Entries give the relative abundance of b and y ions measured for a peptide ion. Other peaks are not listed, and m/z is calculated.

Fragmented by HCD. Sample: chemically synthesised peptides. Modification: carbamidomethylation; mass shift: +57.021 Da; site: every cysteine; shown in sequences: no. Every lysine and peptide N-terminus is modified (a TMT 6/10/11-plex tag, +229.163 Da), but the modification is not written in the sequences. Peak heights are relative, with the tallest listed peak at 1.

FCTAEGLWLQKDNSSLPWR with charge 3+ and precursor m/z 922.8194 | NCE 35
175.12 : 0.59 = y1
377.24 : 0.41 = b1
458.25 : 0.65 = y3
537.27 : 0.24 = b2
571.34 : 0.12 = y4
638.32 : 0.24 = b3
658.37 : 0.12 = y5
666.37 : 0.12 = y9^2+
709.35 : 0.24 = b4
730.40 : 0.18 = y10^2+
745.40 : 0.12 = y6
786.94 : 0.24 = y11^2+
838.40 : 0.41 = b5
859.44 : 1.00 = y7
879.98 : 0.18 = y12^2+
895.42 : 0.59 = b6
896.99 : 0.12 = b11^2+
936.52 : 0.06 = y13^2+
954.51 : 0.53 = b12^2+
965.03 : 0.24 = y14^2+
974.47 : 0.29 = y8
1008.50 : 0.71 = b7
1011.53 : 0.12 = b13^2+
1029.55 : 0.12 = y15^2+
1055.05 : 0.06 = b14^2+
1065.07 : 0.12 = y16^2+
1098.56 : 0.35 = b15^2+
1115.59 : 0.12 = y17^2+
1155.10 : 0.29 = b16^2+
1194.58 : 0.24 = b8
1195.61 : 0.41 = y18^2+
1296.67 : 0.29 = b18^2+
1307.67 : 0.41 = b9
1331.73 : 0.18 = y9
1459.79 : 0.18 = y10
1572.87 : 0.12 = y11

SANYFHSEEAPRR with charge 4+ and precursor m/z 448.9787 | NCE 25
175.12 : 0.11 = y1
250.16 : 0.26 = y4^2+
314.68 : 0.11 = y5^2+
327.83 : 0.26 = y8^3+
376.86 : 0.11 = y9^3+
388.24 : 0.05 = b2
422.72 : 0.58 = y7^2+
431.21 : 0.05 = y10^3+
475.24 : 0.11 = b6^2+
491.25 : 1.00 = y8^2+
502.28 : 0.42 = b3
564.78 : 0.26 = y9^2+
583.28 : 0.05 = b8^2+
647.80 : 0.16 = b9^2+
665.35 : 0.47 = b4
812.41 : 0.21 = b5

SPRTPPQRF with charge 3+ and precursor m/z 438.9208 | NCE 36
166.09 : 0.14 = y1
274.15 : 0.06 = y4^2+
285.68 : 0.75 = b3^2+
317.20 : 0.61 = b1
322.68 : 0.15 = y5^2+
336.21 : 0.43 = b4^2+
384.73 : 0.10 = b5^2+
414.26 : 0.03 = b2
433.26 : 0.14 = b6^2+
450.25 : 0.08 = y3
497.29 : 0.82 = b7^2+
499.78 : 0.14 = y8^2+
547.30 : 0.90 = y4
644.35 : 1.00 = y5
745.40 : 0.26 = y6